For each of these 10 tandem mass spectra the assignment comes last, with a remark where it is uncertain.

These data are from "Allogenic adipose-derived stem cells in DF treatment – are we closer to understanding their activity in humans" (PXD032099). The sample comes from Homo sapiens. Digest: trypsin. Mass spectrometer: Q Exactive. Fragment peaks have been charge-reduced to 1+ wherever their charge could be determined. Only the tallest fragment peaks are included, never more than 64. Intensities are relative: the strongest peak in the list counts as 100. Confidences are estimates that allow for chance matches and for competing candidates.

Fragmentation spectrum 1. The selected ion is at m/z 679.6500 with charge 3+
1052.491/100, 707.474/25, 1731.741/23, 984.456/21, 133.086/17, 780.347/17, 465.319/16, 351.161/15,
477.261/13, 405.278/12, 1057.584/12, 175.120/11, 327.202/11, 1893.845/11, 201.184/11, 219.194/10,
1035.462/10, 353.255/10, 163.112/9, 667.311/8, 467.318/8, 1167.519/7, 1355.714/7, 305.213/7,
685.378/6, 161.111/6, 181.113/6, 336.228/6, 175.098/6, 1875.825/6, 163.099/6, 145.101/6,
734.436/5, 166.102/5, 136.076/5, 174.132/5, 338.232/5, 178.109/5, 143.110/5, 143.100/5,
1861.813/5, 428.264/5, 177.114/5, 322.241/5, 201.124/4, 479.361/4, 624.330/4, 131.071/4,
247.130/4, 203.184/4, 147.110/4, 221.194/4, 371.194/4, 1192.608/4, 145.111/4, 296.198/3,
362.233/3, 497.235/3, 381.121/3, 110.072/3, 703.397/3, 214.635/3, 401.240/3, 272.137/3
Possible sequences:
1. [iTRAQ8plex]-GDFSSAN[Deamidated]NRDNTYNR with an M+1 precursor: 45%
2. none of these: 55%
Ion assignments:
y1 +R	175.12
y5	667.31
y8 +NRD	1052.49
y9 +N[Deamidated]	1167.52
y13(2+)	780.35
b1 +[iTRAQ8plex]-G	362.23
b2 +D	477.26
b3 +F	624.33
b7	984.46
b14	1861.81
y2-17	272.14
y8-17	1035.46
imm. Y	136.08
whole tag	305.21

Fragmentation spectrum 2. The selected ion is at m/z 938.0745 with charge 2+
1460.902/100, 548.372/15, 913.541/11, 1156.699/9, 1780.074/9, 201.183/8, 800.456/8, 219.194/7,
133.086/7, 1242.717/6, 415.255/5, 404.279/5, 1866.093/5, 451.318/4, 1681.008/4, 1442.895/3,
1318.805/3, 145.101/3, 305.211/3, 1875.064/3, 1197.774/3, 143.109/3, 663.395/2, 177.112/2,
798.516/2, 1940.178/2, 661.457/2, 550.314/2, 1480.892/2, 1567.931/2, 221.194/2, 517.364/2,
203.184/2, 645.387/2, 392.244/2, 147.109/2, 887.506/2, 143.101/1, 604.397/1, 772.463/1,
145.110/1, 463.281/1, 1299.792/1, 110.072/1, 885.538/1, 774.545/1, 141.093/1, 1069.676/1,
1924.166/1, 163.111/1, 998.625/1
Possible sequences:
1. [iTRAQ8plex]-SASLHLPK[iTRAQ8plex]LSIT: 90%
Modified residues: an iTRAQ 8-plex tag on the N-terminus and an iTRAQ 8-plex tag on K8
Calculated mass: 1874.1451 Da
Error: -5.7 ppm
Share of listed intensity explained: 15%
Protein: Alpha-1-antitrypsin (SERPINA1, P01009)
Protein's organism: Homo sapiens
Peptide ends: one end was not made by the enzyme
Ion assignments:
b1 +[iTRAQ8plex]-S	392.24
b2 +A	463.28
b3 +S	550.31
b4 +L	663.40
b5 +H	800.46
b6 +L	913.54
b8 +PK[iTRAQ8plex]	1442.90
y4-18	415.26
b4-18	645.39
a5	772.46
imm. H	110.07
whole tag	305.21

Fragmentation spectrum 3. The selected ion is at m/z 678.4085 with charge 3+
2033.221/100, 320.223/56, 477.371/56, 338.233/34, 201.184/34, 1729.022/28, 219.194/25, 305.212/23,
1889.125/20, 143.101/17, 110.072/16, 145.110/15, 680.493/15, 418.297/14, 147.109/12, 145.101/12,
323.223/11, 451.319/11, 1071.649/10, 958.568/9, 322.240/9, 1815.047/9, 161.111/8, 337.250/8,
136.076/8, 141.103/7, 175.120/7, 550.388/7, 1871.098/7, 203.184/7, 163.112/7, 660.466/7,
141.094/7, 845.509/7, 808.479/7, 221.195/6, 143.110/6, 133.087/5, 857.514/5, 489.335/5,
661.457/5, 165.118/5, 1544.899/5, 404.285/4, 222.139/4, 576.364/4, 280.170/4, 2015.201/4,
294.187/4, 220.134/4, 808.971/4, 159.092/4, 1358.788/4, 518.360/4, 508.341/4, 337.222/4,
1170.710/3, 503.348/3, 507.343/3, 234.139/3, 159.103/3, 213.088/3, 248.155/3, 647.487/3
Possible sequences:
1. [iTRAQ8plex]-LASVSTVLTSK[iTRAQ8plex]YR: 90%
Modified residues: an iTRAQ 8-plex tag on the N-terminus and an iTRAQ 8-plex tag on K11
Calculated mass: 2032.2142 Da
Error: -5.2 ppm
Share of listed intensity explained: 28%
Protein: Hemoglobin subunit alpha (HBA1, P69905)
Protein's organism: Homo sapiens
Peptide ends: one end was not made by the enzyme
Ion assignments:
y1 +R	175.12
y4 +SK[iTRAQ8plex]Y	857.51
y5 +T	958.57
y6 +L	1071.65
y7 +V	1170.71
y9 +ST	1358.79
y11 +SV	1544.90
y12(2+) +A	808.48
b1 +[iTRAQ8plex]-L	418.30
b2 +A	489.34
b3 +S	576.36
b6-18	845.51
parent	2033.22
imm. Y	136.08
whole tag	305.21

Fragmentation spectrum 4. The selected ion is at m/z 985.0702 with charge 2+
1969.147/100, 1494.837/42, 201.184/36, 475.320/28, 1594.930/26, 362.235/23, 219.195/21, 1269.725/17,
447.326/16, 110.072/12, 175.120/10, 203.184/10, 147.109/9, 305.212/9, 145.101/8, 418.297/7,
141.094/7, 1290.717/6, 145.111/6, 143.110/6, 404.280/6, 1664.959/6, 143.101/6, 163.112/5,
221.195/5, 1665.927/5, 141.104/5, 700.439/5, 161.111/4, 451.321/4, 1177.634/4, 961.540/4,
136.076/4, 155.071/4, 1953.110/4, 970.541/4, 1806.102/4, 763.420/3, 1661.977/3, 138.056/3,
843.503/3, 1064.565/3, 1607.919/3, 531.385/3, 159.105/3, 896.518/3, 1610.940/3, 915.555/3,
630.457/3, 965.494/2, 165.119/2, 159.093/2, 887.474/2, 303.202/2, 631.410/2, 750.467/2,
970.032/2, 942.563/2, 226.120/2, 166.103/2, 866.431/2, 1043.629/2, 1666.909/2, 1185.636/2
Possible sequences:
1. [iTRAQ8plex]-GLPQPETVGQLGTVLR: 80%
2. none of these: 20%
Ion assignments:
y1 +R	175.12
y8	843.50
y10 +TV	1043.63
y12 +PE	1269.73
y14 +PQ	1494.84
y15 +L	1607.92
b1 +[iTRAQ8plex]-G	362.24
b2 +L	475.32
b4 +PQ	700.44
a2	447.33
parent	1969.15
whole tag	305.21

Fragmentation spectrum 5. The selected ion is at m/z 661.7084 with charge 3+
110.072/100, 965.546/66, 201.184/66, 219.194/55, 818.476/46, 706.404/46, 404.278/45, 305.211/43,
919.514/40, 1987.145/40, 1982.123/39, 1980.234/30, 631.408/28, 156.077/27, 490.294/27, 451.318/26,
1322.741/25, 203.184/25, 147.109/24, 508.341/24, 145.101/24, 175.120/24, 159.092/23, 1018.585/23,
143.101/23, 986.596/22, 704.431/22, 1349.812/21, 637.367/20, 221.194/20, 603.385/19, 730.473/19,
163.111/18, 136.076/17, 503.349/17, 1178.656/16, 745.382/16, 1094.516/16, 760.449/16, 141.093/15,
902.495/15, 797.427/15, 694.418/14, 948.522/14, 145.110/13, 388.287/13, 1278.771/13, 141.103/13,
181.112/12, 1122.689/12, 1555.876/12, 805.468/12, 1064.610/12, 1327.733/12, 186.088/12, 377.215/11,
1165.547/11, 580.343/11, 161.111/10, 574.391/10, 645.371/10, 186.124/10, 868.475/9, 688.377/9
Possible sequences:
1. K[iTRAQ8plex]GTDVNVFNTILTTR: 98%
Modified residues: an iTRAQ 8-plex tag on K1
Calculated mass: 1982.1103 Da
Error: -3.5 ppm
Share of listed intensity explained: 29%
Protein: Annexin A1 (ANXA1, P04083)
Protein's organism: Homo sapiens
Ion assignments:
y1 +R	175.12
y3 +TT	377.22
y4 +L	490.29
y5 +I	603.39
y6 +T	704.43
y7 +N	818.48
y8 +F	965.55
y9 +V	1064.61
y10 +N	1178.66
b4	706.40
b5 +V	805.47
b6 +N	919.51
b7 +V	1018.59
y8-17	948.52
b6-17	902.50
whole tag	305.21

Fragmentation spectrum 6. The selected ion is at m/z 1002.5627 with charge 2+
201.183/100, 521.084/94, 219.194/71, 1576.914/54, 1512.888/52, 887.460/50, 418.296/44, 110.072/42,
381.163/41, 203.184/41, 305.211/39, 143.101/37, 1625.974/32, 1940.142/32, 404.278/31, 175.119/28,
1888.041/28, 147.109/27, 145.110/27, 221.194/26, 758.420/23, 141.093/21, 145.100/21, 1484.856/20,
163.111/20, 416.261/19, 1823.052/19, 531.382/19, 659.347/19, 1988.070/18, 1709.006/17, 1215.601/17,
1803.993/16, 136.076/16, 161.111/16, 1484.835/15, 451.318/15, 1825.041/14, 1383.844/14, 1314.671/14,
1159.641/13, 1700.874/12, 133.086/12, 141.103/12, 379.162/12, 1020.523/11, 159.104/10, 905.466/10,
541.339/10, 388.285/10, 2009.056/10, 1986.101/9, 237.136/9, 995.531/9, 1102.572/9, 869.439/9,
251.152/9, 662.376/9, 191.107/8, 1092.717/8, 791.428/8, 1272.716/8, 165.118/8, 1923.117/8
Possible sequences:
1. [iTRAQ8plex]-LLK[iTRAQ8plex]EYQELM[Oxidation]NV: 70%
2. none of these: 30%
Ion assignments:
y3 +M[Oxidation]NV	379.16
b1 +[iTRAQ8plex]-L	418.30
b2 +L	531.38
b4 +K[iTRAQ8plex]E	1092.72
b6 +YQ	1383.84
b7 +E	1512.89
b8 +L	1625.97
b9-64	1709.01
b10-64	1823.05
imm. Y	136.08
whole tag	305.21

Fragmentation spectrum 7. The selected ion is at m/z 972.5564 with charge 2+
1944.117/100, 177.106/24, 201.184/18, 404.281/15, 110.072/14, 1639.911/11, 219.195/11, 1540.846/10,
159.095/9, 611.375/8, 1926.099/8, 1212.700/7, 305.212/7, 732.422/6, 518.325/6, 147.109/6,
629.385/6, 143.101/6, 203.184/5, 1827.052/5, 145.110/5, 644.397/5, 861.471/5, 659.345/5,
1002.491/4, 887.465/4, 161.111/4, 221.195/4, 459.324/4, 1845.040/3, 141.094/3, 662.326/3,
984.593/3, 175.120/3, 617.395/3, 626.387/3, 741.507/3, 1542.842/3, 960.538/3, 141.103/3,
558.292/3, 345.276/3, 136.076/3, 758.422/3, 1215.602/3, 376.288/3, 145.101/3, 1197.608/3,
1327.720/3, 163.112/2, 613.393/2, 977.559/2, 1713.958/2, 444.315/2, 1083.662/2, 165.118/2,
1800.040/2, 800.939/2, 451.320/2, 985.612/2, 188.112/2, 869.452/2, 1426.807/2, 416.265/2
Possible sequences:
1. [iTRAQ8plex]-VNVDEVGGEALGRLLV: 99%
Modified residues: an iTRAQ 8-plex tag on the N-terminus
Calculated mass: 1943.0994 Da
Error: -0.6 ppm
Share of listed intensity explained: 46%
Protein: Hemoglobin subunit beta (HBB, P68871)
Protein's organism: Homo sapiens
Peptide ends: one end was not made by the enzyme
Ion assignments:
y7	741.51
y10 +GGE	984.59
y11 +V	1083.66
y12 +E	1212.70
y13 +D	1327.72
y14 +V	1426.81
y15 +N	1540.85
b1 +[iTRAQ8plex]-V	404.28
b2 +N	518.33
b3 +V	617.40
b4 +D	732.42
b5 +E	861.47
b6 +V	960.54
b13(2+)	800.94
b14 +L	1713.96
b15 +L	1827.05
a1	376.29
parent	1944.12
whole tag	305.21

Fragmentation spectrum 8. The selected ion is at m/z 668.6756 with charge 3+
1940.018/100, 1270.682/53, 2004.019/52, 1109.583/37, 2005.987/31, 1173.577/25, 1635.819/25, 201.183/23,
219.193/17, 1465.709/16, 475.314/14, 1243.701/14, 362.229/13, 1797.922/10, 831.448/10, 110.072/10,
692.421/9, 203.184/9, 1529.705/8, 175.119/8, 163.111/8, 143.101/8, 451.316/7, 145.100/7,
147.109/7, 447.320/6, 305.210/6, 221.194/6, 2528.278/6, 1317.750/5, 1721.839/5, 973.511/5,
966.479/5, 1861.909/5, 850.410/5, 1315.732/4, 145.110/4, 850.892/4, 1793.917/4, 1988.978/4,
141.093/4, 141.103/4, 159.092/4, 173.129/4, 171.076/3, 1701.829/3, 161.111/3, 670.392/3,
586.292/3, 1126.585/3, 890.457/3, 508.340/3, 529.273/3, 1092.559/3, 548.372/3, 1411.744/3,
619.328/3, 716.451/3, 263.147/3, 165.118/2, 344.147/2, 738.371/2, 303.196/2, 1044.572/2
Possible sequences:
1. [iTRAQ8plex]-GLP[Oxidation]GADGRAGVM[Oxidation]GPP[Oxidation]GSR: 35%
2. none of these: 65%
Ion assignments:
y1 +R	175.12
y5	529.27
y6 +G	586.29
y12	1173.58
y16	1529.71
b1 +[iTRAQ8plex]-G	362.23
b2 +L	475.31
b6	831.45
b8 +GR	1044.57
b13(2+)	738.37
y12-64	1109.58
y16-64	1465.71
a2	447.32
parent	2004.02
whole tag	305.21

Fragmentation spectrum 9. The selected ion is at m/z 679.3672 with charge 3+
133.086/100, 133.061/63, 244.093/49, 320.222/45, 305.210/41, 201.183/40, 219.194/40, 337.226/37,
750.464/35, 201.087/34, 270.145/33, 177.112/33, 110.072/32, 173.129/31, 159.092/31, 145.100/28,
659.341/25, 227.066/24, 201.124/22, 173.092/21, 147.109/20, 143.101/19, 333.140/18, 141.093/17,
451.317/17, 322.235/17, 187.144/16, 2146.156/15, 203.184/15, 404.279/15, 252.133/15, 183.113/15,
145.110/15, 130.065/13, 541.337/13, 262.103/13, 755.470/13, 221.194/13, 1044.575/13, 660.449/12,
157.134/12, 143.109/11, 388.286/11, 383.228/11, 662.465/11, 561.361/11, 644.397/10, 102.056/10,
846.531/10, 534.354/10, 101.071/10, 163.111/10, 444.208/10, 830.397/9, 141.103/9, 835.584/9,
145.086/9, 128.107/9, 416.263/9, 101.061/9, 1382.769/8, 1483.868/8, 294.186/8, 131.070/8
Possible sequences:
1. VTSIQDWVQK[iTRAQ8plex]TIAEN: 90%
Modified residues: an iTRAQ 8-plex tag on K10
Calculated mass: 2035.0893 Da
Error: -4.7 ppm
Share of listed intensity explained: 28%
Protein: Haptoglobin (HP, P00738)
Protein's organism: Homo sapiens
Ion assignments:
y1 +N	133.06
y2 +E	262.10
y3 +A	333.14
b2 +VT	201.12
b7	830.40
y2-18	244.09
b2-18	183.11
b3-18	270.15
b4-18	383.23
a2	173.13
int SIQD	444.21
imm. Q	101.07
imm. E	102.06
imm. W	159.09
whole tag	305.21

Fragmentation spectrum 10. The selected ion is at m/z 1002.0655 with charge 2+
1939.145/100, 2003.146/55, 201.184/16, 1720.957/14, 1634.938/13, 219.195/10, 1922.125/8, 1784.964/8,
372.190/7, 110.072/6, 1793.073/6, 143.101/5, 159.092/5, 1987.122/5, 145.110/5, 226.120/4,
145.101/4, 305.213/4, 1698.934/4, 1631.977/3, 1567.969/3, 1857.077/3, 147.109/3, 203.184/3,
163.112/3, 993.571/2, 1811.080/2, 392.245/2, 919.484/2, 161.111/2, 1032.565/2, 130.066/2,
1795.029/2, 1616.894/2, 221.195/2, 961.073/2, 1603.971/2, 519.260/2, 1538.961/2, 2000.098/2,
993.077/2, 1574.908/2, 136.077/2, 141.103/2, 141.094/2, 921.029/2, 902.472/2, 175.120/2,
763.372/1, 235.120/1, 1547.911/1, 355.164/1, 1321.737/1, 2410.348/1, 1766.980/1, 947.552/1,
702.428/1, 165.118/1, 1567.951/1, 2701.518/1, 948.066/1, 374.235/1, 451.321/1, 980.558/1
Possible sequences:
1. [iTRAQ8plex]-SM[Oxidation]K[iTRAQ8plex]IRPFFPQQ: 90%
Modified residues: an iTRAQ 8-plex tag on the N-terminus, oxidation on M2 and an iTRAQ 8-plex tag on K3
Calculated mass: 2002.1284 Da
Error: -5.9 ppm
Share of listed intensity explained: 28%
Protein: Fibrinogen beta chain (FGB, P02675)
Protein's organism: Homo sapiens
Peptide ends: one end was not made by the enzyme
Ion assignments:
y3 +PQQ	372.19
y4 +F	519.26
y6 +PF	763.37
y7 +R	919.48
y8 +I	1032.57
b1 +[iTRAQ8plex]-S	392.25
b8	1631.98
b10 +PQ	1857.08
y3-17	355.16
y7-17	902.47
y10-64	1547.91
b8-64	1567.97
b10-64	1793.07
a8	1603.97
parent-18(2+)	993.08
parent-17(2+)	993.57
parent	2003.15
whole tag	305.21